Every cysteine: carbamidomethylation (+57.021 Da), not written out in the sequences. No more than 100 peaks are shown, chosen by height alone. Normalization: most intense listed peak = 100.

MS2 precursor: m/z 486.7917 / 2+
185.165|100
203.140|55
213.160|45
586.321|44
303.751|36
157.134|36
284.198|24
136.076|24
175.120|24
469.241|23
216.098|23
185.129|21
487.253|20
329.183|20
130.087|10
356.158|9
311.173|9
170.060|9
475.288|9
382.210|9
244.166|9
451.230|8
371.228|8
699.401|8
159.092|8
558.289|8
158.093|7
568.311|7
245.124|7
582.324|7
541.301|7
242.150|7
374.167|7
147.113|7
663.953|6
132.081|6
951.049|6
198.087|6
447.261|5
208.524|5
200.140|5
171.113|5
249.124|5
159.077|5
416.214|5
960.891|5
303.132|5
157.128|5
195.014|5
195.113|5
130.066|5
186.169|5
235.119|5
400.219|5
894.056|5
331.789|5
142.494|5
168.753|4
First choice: LVASSQLALA - high, 99%
PTMs: none; Error: +3.8 ppm; Matched intensity: 47%; Bond coverage: 6 of 9; Protein's organism: Equus caballus; Precursor neutral mass: 971.569 Da; Stretches of unproven order: L1-V2, S5-Q6, L9-A10
Fragment ions:
- y(2)-H2O, 185.129
- a(2), 185.165
- a(2) isotope, 186.169
- y(2), 203.140
- b(2), 213.160
- b(3), 284.198
- internal SSQ, 303.132
- internal SQL-H2O, 311.173
- internal SQL, 329.183
- b(4), 371.228
- internal ASSQ, 374.167
- internal SQLA, 400.219
- internal SSQL, 416.214
- b(6)-H2O, 568.311
- b(6), 586.321
- b(7), 699.401

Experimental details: The sample analysed here came from Equus caballus. Sample details: material: dental pulp of cheek tooth; extract: guanidine hydrochloride extract. Proteins were cut into peptides with trypsin. The measurements were made on Q Exactive HF.